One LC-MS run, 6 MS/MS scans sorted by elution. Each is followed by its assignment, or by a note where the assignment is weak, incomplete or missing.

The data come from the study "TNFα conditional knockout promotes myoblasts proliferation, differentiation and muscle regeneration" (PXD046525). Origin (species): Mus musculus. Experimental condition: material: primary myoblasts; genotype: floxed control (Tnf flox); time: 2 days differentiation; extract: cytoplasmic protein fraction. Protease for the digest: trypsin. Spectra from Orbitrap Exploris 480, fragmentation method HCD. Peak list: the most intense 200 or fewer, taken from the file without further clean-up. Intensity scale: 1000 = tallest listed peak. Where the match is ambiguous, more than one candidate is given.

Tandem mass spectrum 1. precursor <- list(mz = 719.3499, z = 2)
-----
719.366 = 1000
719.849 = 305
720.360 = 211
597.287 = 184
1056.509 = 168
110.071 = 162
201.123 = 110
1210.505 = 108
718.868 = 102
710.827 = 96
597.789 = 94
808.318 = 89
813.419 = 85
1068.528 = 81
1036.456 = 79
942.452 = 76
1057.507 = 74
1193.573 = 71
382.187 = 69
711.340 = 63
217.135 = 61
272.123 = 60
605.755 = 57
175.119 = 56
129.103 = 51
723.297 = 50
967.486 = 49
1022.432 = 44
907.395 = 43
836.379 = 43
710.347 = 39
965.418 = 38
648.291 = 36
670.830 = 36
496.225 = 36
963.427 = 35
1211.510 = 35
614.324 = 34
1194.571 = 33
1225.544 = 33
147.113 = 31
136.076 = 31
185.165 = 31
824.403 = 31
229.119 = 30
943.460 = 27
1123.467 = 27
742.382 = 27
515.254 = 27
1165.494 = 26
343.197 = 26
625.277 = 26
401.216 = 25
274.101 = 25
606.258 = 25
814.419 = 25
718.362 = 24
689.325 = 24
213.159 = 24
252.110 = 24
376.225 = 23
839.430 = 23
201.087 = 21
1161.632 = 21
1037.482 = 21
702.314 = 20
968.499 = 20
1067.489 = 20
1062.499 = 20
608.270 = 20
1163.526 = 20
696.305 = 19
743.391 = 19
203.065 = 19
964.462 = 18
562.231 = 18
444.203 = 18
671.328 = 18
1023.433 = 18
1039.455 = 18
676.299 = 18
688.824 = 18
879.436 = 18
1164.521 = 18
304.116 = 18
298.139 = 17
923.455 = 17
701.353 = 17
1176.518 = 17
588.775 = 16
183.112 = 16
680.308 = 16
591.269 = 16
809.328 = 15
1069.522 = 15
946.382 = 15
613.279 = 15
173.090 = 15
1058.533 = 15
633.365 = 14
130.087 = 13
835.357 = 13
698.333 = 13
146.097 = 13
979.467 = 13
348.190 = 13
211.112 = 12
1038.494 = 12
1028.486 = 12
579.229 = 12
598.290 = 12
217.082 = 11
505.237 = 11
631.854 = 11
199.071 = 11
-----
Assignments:
  175.119 y1 +R
  401.216 y3 +PE
  515.254 y4 +N
  614.324 y5 +V
  742.382 y6 +Q
  813.419 y7 +A
  942.452 y8 +E
  1056.509 y9 +N
  1193.573 y10 +H
  597.287 y10^2+
  670.830 y11^2+ +F
  382.187 b3 +[Delta:H(2)C(2)]-AFH
  496.225 b4 +N
  625.277 b5 +E
  696.305 b6 +A
  923.455 b8 +QV
  1037.482 b9 +N
  1176.518 y10-NH3
  588.775 y10-NH3^2+
  217.135 a2
  710.347 parent-H2O^2+
  710.827 parent-NH3^2+
  110.071 imm H
  597.789 y10^2+ iso1
  598.290 y10^2+ iso2
  671.328 y11^2+ iso1
  743.391 y6 iso1
  814.419 y7 iso1
  943.460 y8 iso1
  1038.494 b9 iso1
  1057.507 y9 iso1
  1194.571 y10 iso1
Possible sequences: {"[Delta:H(2)C(2)]-AFHNEAQVNPER": "85%"}
Intensity explained: 30%
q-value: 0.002
Observed mass: 1436.685 Da

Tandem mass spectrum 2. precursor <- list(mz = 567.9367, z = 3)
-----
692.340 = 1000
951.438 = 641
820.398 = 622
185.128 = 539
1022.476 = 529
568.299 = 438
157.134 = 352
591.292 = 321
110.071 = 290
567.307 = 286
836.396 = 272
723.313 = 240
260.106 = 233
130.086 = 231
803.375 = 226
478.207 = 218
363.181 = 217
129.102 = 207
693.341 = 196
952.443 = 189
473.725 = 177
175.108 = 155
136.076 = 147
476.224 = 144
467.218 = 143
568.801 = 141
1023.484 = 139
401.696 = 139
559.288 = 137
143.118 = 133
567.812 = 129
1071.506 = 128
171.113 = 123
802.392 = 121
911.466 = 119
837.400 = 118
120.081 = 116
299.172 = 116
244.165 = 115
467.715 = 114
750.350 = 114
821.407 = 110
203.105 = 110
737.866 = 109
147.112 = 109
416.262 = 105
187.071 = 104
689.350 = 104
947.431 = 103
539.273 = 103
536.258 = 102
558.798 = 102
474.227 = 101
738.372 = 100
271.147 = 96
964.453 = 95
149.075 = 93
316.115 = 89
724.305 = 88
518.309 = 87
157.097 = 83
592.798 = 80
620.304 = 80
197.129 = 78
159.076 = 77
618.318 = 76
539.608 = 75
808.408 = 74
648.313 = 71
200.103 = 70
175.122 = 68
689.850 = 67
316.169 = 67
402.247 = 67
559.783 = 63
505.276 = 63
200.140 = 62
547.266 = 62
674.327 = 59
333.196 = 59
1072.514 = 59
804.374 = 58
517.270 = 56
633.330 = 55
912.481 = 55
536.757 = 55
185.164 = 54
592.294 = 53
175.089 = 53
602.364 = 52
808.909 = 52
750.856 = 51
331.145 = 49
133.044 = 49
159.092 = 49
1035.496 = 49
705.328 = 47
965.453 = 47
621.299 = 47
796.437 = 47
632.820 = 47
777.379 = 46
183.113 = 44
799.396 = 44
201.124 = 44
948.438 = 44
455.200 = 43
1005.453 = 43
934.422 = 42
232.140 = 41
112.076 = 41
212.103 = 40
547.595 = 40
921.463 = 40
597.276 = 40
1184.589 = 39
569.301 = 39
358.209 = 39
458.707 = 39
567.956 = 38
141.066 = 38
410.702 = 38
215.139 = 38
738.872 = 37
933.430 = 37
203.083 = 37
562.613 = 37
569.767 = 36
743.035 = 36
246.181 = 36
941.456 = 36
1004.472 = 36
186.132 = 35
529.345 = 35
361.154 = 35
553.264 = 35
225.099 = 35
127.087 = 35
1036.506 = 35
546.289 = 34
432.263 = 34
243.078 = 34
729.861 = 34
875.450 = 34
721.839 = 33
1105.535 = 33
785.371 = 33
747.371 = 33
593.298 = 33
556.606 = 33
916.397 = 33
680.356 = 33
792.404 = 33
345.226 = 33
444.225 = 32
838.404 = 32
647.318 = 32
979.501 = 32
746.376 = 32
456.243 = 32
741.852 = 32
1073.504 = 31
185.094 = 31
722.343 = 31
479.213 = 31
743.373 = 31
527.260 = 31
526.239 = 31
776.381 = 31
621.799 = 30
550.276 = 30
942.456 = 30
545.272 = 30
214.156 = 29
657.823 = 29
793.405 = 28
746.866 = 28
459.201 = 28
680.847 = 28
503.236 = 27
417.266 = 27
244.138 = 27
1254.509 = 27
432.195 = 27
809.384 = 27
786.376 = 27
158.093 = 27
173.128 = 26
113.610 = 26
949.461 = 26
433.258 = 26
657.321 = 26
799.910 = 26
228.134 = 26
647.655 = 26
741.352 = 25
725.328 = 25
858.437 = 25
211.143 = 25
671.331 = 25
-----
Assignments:
  147.112 y1 +K
  246.181 y2 +V
  432.263 y3 +W
  602.364 y5 +GL
  796.437 y7 +GH
  911.466 y8 +N[Deamidated]
  456.243 y8^2+
  1071.506 y9 +C[Carbamidomethyl]
  536.258 y9^2+
  1184.589 y10 +L
  592.798 y10^2+
  657.321 y11^2+ +E
  721.839 y12^2+ +E
  750.350 y13^2+ +G
  203.105 b2 +TT
  129.102 y1-H2O
  130.086 y1-NH3
  648.313 y11-H2O^2+
  741.352 y13-H2O^2+
  185.094 b2-H2O
  175.108 a2
  110.071 imm H
  133.044 imm C(cam)
  159.092 imm W
  536.757 y9^2+ iso1
  593.298 y10^2+ iso1
  657.823 y11^2+ iso1
  722.343 y12^2+ iso1
  741.852 y13-H2O^2+ iso1
  750.856 y13^2+ iso1
  1072.514 y9 iso1
Possible sequences: {"TTGEELC[Carbamidomethyl]N[Deamidated]GHGLWVK": "85%"}
Elemental formula: C73H112N20O25S
Intensity explained: 14%
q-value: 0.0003
Observed mass: 1700.788 Da

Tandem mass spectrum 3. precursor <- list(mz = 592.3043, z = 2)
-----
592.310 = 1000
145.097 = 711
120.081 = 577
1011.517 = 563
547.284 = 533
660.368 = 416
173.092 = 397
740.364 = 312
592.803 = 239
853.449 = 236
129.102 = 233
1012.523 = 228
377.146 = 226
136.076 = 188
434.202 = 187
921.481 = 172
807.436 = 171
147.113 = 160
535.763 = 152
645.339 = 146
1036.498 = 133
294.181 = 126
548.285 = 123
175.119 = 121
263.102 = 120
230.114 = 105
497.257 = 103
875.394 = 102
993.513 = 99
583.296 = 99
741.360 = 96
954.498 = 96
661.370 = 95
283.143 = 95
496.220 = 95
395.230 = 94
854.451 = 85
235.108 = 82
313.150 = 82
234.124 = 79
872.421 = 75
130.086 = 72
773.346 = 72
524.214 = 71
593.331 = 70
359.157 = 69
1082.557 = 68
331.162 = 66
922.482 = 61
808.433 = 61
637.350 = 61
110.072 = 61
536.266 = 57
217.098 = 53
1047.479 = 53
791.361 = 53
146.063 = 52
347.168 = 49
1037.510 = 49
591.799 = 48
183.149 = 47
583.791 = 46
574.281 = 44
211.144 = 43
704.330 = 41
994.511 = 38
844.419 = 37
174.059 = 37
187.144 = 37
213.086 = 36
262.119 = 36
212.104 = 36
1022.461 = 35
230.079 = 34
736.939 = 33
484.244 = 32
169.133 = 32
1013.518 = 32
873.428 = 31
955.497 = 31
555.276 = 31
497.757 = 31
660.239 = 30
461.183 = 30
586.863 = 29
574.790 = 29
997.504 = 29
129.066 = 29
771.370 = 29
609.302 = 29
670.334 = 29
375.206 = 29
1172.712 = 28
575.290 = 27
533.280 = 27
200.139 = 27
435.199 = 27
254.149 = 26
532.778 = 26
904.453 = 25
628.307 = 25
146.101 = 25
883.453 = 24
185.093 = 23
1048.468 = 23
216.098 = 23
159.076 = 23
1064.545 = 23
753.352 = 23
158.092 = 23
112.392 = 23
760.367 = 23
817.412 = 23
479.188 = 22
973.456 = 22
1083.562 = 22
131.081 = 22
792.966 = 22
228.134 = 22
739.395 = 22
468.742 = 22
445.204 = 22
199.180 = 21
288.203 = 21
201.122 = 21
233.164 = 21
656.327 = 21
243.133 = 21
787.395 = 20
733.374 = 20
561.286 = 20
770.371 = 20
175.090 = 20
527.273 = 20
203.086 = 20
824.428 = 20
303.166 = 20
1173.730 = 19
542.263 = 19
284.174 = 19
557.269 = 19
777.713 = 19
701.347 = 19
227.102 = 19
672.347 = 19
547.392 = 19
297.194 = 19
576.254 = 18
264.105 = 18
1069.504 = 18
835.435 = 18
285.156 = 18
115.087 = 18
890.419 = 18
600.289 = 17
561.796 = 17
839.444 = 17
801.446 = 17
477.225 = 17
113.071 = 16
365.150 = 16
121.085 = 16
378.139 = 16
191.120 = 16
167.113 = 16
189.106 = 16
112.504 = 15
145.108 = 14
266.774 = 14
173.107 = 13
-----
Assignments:
  147.113 y1 +K
  294.181 y2 +F
  395.230 y3 +T
  637.350 y5 +LE
  740.364 y6 +C
  853.449 y7 +I
  954.498 y8 +T
  1011.517 y9 +G
  1082.557 y10 +A
  173.092 b2 +TA
  230.114 b3 +G
  331.162 b4 +T
  129.102 y1-H2O
  130.086 y1-NH3
  835.435 y7-H2O
  468.742 y8-H2O^2+
  993.513 y9-H2O
  497.257 y9-H2O^2+
  1064.545 y10-H2O
  532.778 y10-H2O^2+
  212.104 b3-H2O
  313.150 b4-H2O
  771.370 b8-H2O
  872.421 b9-H2O
  145.097 a2
  303.166 a4
  583.296 parent-H2O^2+
  592.310 parent^2+
  129.066 internal-AG
  131.081 internal-GT-CO
  159.076 internal-GT
  243.133 internal-LE
  120.081 imm F
  121.085 imm F iso1
  146.101 a2 iso1
  497.757 y9-H2O^2+ iso1
  533.280 y10-H2O^2+ iso1
  854.451 y7 iso1
  873.428 b9-H2O iso1
  955.497 y8 iso1
  994.511 y9-H2O iso1
  1012.523 y9 iso1
  1013.518 y9 iso2
  1083.562 y10 iso1
Possible sequences: {"TAGTICLETFK": "99%"}
Elemental formula: C52H86N12O17S
Intensity explained: 48%
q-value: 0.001
Observed mass: 1182.594 Da

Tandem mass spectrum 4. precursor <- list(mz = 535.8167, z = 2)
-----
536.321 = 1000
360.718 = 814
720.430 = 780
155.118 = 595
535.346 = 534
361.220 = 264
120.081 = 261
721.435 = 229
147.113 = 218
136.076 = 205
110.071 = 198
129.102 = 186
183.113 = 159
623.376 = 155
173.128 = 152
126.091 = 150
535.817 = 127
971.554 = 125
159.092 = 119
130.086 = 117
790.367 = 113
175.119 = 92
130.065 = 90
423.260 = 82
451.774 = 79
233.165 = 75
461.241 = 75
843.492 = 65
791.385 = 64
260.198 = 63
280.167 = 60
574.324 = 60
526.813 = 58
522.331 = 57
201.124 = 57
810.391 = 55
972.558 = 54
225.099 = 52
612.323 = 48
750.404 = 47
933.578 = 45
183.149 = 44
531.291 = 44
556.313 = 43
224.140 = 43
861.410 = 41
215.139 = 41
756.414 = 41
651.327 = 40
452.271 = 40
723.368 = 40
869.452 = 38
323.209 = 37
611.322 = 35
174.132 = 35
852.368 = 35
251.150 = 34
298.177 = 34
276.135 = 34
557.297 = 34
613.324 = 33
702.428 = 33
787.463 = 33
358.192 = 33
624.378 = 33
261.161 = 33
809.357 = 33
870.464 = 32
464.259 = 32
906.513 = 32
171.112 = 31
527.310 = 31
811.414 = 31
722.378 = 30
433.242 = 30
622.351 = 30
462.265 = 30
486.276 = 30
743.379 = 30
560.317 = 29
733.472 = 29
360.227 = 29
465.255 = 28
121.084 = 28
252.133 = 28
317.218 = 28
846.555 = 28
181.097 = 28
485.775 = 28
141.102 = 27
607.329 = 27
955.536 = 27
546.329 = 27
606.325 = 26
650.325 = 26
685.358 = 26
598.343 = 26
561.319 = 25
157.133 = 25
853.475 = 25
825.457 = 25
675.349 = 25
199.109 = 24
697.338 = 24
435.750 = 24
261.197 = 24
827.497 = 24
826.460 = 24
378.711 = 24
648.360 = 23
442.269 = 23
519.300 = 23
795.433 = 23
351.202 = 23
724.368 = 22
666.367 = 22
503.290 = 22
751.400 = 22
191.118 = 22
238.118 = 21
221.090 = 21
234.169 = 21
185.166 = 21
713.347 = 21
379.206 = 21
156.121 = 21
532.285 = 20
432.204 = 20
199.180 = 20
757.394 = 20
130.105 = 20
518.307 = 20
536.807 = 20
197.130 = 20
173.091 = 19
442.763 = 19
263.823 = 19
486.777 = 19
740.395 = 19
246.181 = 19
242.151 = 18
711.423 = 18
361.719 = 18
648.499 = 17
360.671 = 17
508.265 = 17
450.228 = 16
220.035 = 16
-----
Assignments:
  147.113 y1 +K
  246.181 y2 +V
  360.227 y3 +N
  733.472 y6 +FLI
  846.555 y7 +I
  933.578 y8 +S
  225.099 b2 +HS
  598.343 b5 +IFL
  711.423 b6 +I
  825.457 b7 +N
  129.102 y1-H2O
  130.086 y1-NH3
  906.513 b8-H2O
  526.813 parent-H2O^2+
  110.071 imm H
  120.081 imm F
  121.084 imm F iso1
  130.105 y1-H2O iso1
  527.310 parent-H2O^2+ iso1
  826.460 b7 iso1
Possible sequences: {"HSIFLINVK": "70%"}
Observed mass: 1069.619 Da

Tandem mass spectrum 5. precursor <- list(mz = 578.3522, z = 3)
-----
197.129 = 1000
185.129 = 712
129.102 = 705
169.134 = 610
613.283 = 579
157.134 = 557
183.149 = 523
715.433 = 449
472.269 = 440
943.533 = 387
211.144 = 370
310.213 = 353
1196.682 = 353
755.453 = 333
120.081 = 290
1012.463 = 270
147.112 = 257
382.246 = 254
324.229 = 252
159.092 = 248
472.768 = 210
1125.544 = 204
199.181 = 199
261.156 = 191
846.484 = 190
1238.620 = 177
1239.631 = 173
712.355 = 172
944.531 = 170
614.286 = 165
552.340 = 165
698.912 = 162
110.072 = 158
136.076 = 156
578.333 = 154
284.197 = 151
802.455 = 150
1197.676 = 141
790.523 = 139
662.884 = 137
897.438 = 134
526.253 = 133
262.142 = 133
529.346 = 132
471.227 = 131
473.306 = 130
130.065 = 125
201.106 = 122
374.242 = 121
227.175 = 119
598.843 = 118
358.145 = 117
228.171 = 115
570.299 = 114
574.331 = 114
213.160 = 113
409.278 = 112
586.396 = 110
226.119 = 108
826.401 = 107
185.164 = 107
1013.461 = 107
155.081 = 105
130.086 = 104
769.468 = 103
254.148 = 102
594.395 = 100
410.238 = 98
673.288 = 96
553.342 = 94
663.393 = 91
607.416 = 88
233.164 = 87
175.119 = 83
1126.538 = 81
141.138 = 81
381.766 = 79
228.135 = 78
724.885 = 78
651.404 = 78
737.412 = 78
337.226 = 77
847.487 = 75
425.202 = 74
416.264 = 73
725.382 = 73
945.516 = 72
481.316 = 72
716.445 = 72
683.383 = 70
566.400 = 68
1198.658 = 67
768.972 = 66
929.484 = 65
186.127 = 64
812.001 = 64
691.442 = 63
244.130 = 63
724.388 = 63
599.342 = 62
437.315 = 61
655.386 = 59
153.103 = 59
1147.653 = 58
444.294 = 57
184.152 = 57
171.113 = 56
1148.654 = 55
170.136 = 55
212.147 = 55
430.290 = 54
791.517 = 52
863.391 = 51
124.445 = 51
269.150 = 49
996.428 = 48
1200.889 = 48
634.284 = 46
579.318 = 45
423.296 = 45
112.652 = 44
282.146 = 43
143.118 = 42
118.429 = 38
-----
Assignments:
  147.112 y1 +K
  261.156 y2 +N
  374.242 y3 +L
  473.306 y4 +V
  586.396 y5 +I
  715.433 y6 +E
  846.484 y7 +M
  943.533 y8 +P
  472.269 y8^2+
  1196.682 y11 +PGV
  598.843 y11^2+
  662.884 y12^2+ +K
  768.972 y14^2+ +IV
  197.129 b2 +[Delta:H(2)C(2)]-VA
  310.213 b3 +I
  409.278 b4 +V
  691.442 b7 +KPG
  790.523 b8 +V
  444.294 b9^2+ +P
  1147.653 b11 +ME
  574.331 b11^2+
  129.102 y1-H2O
  130.086 y1-NH3
  244.130 y2-NH3
  337.226 b7-H2O^2+
  169.134 a2
  284.197 internal-AIV
  358.145 internal-PME
  382.246 internal-VKPG
  471.227 internal-PMEI
  570.299 internal-PMEIV
  683.383 internal-PMEIVL
  170.136 a2 iso1
  472.768 y8^2+ iso1
  599.342 y11^2+ iso1
  769.468 y14^2+ iso1
  847.487 y7 iso1
  944.531 y8 iso1
  1148.654 b11 iso1
  1197.676 y11 iso1
Possible sequences: {"[Delta:H(2)C(2)]-VAIVKPGVPMEIVLNK": "85%"}
Intensity explained: 42%
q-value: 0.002
Observed mass: 1732.035 Da

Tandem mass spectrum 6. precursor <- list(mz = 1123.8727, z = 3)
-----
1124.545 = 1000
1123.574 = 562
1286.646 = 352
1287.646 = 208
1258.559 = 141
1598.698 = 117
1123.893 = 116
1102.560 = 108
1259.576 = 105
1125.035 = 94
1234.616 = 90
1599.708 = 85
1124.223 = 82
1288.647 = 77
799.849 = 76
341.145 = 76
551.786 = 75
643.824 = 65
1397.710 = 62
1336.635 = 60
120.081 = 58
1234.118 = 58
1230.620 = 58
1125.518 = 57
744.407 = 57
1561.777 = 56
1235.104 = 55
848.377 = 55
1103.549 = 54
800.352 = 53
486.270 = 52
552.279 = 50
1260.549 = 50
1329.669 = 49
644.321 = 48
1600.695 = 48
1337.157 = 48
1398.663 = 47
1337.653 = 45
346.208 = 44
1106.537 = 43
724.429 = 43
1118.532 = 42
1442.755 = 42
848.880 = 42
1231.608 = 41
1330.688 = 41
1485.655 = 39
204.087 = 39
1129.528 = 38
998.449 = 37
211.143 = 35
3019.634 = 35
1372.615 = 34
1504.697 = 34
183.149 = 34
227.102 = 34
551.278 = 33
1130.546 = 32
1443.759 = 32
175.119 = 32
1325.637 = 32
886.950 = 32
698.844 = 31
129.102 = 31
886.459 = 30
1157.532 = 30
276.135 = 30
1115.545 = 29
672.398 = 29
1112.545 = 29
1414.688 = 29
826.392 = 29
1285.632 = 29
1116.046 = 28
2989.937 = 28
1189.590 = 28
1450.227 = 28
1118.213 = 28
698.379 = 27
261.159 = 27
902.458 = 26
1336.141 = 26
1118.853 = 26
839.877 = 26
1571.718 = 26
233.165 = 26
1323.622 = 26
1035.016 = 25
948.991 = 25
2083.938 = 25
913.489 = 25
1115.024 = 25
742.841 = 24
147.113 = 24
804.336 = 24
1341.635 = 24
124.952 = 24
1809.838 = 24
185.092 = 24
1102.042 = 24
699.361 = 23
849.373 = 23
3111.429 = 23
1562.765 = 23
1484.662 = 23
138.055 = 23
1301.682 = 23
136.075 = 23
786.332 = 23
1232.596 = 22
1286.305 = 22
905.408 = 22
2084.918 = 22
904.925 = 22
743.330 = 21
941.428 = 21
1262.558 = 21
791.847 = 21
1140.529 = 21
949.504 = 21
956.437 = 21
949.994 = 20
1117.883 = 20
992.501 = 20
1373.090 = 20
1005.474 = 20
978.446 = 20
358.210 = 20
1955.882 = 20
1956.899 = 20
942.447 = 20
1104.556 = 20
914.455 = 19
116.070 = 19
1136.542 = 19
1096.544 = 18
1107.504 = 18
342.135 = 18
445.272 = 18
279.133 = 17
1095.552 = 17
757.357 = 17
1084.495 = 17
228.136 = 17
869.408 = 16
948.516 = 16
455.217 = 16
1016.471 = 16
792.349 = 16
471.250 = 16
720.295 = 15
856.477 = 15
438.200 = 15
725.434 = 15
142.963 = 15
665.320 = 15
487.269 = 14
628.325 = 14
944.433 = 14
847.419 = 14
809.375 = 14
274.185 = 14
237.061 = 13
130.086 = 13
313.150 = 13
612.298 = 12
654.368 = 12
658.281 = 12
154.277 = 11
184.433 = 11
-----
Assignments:
  147.113 y1 +K
  346.208 y3 +AQ
  445.272 y4 +V
  672.398 y6 +NL
  1102.560 y10
  551.786 y10^2+
  1189.590 y11 +S
  1286.646 y12 +P
  643.824 y12^2+
  1414.688 y13 +Q
  1561.777 y14 +F
  886.459 y16^2+ +PL
  261.159 b2 +FI
  1129.528 b9
  1258.559 b10 +E
  1484.662 b12 +PE
  742.841 b12^2+
  1598.698 b13 +N
  799.849 b13^2+
  848.377 b14^2+ +P
  904.925 b15^2+ +L
  1955.882 b16 +F
  978.446 b16^2+
  2083.938 b17 +Q
  129.102 y1-H2O
  130.086 y1-NH3
  698.844 y13-H2O^2+
  1112.545 y20-NH3^2+
  839.877 b14-NH3^2+
  1125.518 b19-H2O^2+
  233.165 a2
  1117.883 parent-H2O^3+
  183.149 internal-PL-CO
  185.092 internal-PS
  211.143 internal-PL
  227.102 internal-EP
  228.136 internal-NL
  276.135 internal-FQ
  313.150 internal-QPS
  341.145 internal-PEN
  438.200 internal-PENP
  486.270 internal-PLFQ
  120.081 imm F
  487.269 internal-PLFQ iso1
  644.321 y12^2+ iso1
  800.352 b13^2+ iso1
  848.880 b14^2+ iso1
  1118.213 parent-H2O^3+ iso1
  1287.646 y12 iso1
  1288.647 y12 iso2
  1485.655 b12 iso1
  1599.708 b13 iso1
  1956.899 b16 iso1
Possible sequences: {"FILDGWHEMEPENPLFQPSPSMN[Deamidated]NLVAQK": "85%", "FILDGWHEMEPENPLFQPSPSMNN[Deamidated]LVAQK": "10%"}
Positional isomers that this scan does not fully resolve.
Elemental formula: C152H225N37O46S2
Intensity explained: 35%
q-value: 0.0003
Observed mass: 3368.596 Da